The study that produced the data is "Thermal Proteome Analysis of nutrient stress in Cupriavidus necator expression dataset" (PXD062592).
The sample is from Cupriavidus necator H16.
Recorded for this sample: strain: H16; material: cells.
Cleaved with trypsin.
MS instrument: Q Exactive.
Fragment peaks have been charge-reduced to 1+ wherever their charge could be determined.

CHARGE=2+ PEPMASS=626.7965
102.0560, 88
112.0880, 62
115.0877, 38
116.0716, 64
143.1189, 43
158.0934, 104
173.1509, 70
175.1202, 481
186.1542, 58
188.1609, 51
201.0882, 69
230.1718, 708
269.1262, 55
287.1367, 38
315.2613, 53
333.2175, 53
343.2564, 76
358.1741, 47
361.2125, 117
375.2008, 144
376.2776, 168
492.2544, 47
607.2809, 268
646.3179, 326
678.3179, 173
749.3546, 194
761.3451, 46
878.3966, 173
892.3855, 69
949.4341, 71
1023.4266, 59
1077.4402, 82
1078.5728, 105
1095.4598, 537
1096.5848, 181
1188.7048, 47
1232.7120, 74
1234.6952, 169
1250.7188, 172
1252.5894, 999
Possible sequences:
- (tmt)-MMDAAEAER | firm
Chemical formula: C47[13C]4H86N13[15N]O18S2
Cleavages seen: 8 of 8
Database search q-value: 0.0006
Protein: enoyl-CoA hydratase (H16_A3307, Q0K6J5)
Protein's organism: Cupriavidus necator
Neutral mass: 1251.578 Da
Order not fixed by the main ion series: none
Annotation: [(175.1202, "y1"), (375.2008, "y3"), (646.3179, "y6"), (761.3451, "y7"), (892.3855, "y8"), (361.2125, "b1"), (492.2544, "b2"), (607.2809, "b3"), (678.3179, "b4"), (749.3546, "b5"), (878.3966, "b6"), (949.4341, "b7"), (158.0934, "y1-NH3"), (287.1367, "y2-NH3"), (358.1741, "y3-NH3"), (333.2175, "a1"), (1252.5894, "p"), (102.0560, "immonium E"), (112.0880, "immonium R-NH3"), (230.1718, "intact tag")]